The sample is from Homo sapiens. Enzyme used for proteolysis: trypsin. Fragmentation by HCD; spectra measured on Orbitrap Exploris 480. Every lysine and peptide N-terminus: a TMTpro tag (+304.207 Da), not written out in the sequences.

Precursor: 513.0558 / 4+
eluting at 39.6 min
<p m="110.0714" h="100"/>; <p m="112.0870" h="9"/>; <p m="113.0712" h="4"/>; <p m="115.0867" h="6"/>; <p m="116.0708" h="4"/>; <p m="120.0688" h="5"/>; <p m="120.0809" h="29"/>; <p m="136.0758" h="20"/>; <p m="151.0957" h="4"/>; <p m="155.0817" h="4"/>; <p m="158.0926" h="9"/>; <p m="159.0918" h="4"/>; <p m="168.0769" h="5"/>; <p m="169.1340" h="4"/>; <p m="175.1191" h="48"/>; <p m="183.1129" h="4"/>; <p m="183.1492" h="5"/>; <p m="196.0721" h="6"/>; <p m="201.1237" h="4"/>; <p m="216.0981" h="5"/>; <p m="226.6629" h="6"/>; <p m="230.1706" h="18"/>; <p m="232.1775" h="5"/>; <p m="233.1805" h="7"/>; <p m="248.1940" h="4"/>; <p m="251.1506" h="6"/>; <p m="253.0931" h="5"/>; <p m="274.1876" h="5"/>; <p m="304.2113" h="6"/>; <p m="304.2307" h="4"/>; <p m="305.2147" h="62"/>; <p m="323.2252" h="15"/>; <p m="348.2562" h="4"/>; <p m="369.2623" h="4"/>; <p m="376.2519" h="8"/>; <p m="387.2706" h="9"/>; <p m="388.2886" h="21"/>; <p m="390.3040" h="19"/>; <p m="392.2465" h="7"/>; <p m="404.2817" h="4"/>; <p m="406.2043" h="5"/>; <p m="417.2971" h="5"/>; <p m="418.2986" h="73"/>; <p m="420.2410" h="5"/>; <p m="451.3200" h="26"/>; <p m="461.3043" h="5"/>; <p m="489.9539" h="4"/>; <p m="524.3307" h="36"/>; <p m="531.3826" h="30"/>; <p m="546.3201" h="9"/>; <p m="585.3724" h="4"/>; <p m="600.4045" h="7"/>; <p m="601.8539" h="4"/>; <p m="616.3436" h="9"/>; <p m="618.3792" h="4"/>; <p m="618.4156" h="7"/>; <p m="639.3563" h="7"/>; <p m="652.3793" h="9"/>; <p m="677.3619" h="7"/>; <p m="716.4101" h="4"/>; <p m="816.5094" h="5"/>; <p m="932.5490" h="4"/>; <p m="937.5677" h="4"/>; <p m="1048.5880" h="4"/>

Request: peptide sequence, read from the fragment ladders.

A precursor at m/z 513.0558 with charge 4+ means a neutral mass of 2048.194 Da.

y ions: C-terminus first, starting mass water plus a proton (19.018):
y1 175.1191: +156.1013 = R
y2 274.1876: +99.0685 = V
y3 387.2706: +113.0830 = L/I
y4 524.3307: +137.0601 = H
y5 639.3563: +115.0256 = D
Last y ion to MH+: 1409.85 = residues not identified by this step

b-ion ladder, read starting at the N-terminus, from a single proton (1.007):
b1 418.2986: +417.2913 = L/I with the terminal +304.21
b2 531.3826: +113.0840 = L/I
b3 618.4156: +87.0330 = S

Joining the ladders at b 618.4156 and y 639.3563: 792.44 = residues not identified by this step

These singly charged ions give only part of the sequence: LLS(792.44 Da)DHLVR. I and L are not distinguished.

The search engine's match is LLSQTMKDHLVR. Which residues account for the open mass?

Gap 792.44 -> QTMK[TMTpro] (792.449)
Calculated mass 2048.206 Da; observed 2048.194 Da.

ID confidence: confident
Identified fragments: y1 at 175.1191, y2 at 274.1876, y3 at 387.2706, y4 at 524.3307, y5 at 639.3563, y7(2+) at 601.8539, y8(2+) at 652.3793, y9(2+) at 716.4101, b1 at 418.2986, b2 at 531.3826, b3 at 618.4156, y1-NH3 at 158.0926, y3-H2O at 369.2623, b3-H2O at 600.4045, a1 at 390.3040, int. LS-H2O at 183.1129, int. LS at 201.1237, int. SQ at 216.0981, int. HL at 251.1506, int. DH at 253.0931, immonium H at 110.0714, immonium R-NH3 at 112.0870, intact tag at 305.2147